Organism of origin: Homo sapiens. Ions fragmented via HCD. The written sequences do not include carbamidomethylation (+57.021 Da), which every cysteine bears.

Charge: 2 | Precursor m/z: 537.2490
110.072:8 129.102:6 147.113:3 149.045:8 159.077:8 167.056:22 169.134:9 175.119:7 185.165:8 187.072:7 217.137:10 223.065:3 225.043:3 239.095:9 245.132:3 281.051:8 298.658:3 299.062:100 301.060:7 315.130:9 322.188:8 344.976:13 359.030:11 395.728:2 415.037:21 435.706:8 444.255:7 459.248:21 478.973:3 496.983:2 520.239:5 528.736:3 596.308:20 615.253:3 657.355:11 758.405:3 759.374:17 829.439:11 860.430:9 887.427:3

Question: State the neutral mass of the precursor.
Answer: (m/z − 1.00728) × 2 = 1072.483 Da.

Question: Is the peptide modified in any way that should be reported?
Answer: None to report.

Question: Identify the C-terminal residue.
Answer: Arginine [R].

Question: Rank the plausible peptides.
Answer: DAQYHHFR
Conf.: very strong

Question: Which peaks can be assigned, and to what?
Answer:
459.248	y(3)
596.308	y(4)
759.374	y(5)
315.130	b(3)
322.188	y(2)
110.072	imm(H)
435.706	y(6)-NH3++
159.077	a(2)
187.072	b(2)
175.119	y(1)
887.427	y(6)
615.253	b(5)
528.736	p-NH3++
298.658	y(4)++

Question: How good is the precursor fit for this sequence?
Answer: The theoretical m/z is 537.2492, which gives an error of -0.4 ppm.

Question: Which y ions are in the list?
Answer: y1, y2, y3, y4, y5 and y6.